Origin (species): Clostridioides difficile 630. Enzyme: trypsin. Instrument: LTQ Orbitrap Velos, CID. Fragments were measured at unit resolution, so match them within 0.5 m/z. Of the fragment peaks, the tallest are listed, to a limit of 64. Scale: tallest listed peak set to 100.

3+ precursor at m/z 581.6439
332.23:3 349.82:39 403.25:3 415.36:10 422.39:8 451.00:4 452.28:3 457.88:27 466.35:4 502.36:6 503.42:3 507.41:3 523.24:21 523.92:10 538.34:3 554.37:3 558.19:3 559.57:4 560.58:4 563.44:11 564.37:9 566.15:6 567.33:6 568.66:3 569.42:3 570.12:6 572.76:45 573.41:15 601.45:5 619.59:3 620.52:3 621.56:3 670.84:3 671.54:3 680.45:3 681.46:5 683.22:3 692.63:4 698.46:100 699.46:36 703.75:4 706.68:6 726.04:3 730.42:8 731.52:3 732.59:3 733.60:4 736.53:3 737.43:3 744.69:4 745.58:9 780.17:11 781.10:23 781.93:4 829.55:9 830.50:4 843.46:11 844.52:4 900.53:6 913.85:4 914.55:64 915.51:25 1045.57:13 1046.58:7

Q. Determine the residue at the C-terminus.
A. Residue: lysine (K).

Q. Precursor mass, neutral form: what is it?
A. 1741.910 Da [(m/z − 1.00728) × 3].

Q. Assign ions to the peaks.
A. y(3)+ +GQK 332.23; y(4)+ +A 403.25; y(5)+ +V 502.36; y(6)+ +V 601.45; y(7)+ +P 698.46; y(7)++ 349.82; y(8)+ +M 829.55; y(8)++ 415.36; y(9)+ +A 900.53; y(9)++ 451.00; y(10)++ +L 507.41; y(14)++ 780.17; b(6)+ 730.42; b(7)+ +L 843.46; b(7)++ 422.39; b(8)+ +A 914.55; b(8)++ 457.88; b(9)+ +M 1045.57; b(9)++ 523.24; y(7)-H2O+ 680.45; y(7)-NH3+ 681.46; y(7)+ 13C 699.46; b(6)+ 13C 731.52; y(8)+ 13C 830.50; b(7)+ 13C 844.52; b(8)+ 13C 915.51; b(9)+ 13C 1046.58

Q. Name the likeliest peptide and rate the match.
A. ALC[+71.0371]EELLAMPVVAGQK (0.99)